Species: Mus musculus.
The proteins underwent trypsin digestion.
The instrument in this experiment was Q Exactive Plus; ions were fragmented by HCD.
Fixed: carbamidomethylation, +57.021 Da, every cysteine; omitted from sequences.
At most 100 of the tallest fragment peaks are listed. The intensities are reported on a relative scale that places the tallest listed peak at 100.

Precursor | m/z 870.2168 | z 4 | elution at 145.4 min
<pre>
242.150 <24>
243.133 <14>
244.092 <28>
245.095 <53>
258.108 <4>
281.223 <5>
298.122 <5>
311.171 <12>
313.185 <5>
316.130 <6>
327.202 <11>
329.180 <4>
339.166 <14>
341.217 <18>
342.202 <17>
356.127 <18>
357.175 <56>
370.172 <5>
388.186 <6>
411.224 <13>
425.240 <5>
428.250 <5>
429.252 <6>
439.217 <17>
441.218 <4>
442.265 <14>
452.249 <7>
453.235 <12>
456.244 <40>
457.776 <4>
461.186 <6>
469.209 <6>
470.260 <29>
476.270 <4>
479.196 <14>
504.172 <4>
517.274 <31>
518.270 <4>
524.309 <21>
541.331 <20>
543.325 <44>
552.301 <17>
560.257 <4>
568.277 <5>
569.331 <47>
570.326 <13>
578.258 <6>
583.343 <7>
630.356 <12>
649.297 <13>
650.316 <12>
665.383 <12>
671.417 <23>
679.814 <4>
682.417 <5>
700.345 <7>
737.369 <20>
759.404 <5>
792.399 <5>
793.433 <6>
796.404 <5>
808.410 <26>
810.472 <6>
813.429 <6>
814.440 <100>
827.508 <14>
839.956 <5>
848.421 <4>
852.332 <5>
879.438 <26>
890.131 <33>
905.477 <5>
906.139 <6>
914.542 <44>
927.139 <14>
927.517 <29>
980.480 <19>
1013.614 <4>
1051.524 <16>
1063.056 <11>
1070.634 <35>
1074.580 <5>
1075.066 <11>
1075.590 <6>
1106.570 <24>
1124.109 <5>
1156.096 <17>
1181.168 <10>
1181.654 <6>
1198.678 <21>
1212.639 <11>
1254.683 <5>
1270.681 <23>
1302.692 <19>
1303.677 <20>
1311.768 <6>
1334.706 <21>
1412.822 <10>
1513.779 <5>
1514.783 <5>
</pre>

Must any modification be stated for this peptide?
Affirmative: oxidation on M9 and oxidation on M14.

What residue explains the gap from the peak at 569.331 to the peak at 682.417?
Spacing 113.086 -> leucine or isoleucine (L/I), residue mass 113.084.

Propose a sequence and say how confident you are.
VLENILQPM(ox)IVSGM(ox)LEHETIQGVSGVKPTGLR
Chance of being right: 99%

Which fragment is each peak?
327.20	internal KPT
339.17	internal LEN-H2O
341.22	internal NIL
342.20	b3
357.18	internal LEN
428.25	a4
429.25	y4-NH3
439.22	b4-NH3
456.24	b4
457.78	y9 2+
470.26	internal LENI
541.33	a5
543.33	y5
552.30	b5-NH3
569.33	b5
665.38	b6-NH3
671.42	y6
682.42	b6
793.43	b7-NH3
810.47	b7
827.51	y8
839.96	y16 2+
890.13	y25 3+
914.54	y9
1013.61	y10
1063.06	y20 2+
1070.63	y11
1106.57	y21 2+
1124.11	y22-CH4SO 2+
1156.10	y22 2+
1181.65	y12-NH3
1198.68	y12
1212.64	y23 2+
1302.69	y25-CH4SO 2+
1311.77	y13
1334.71	y25 2+
1412.82	y14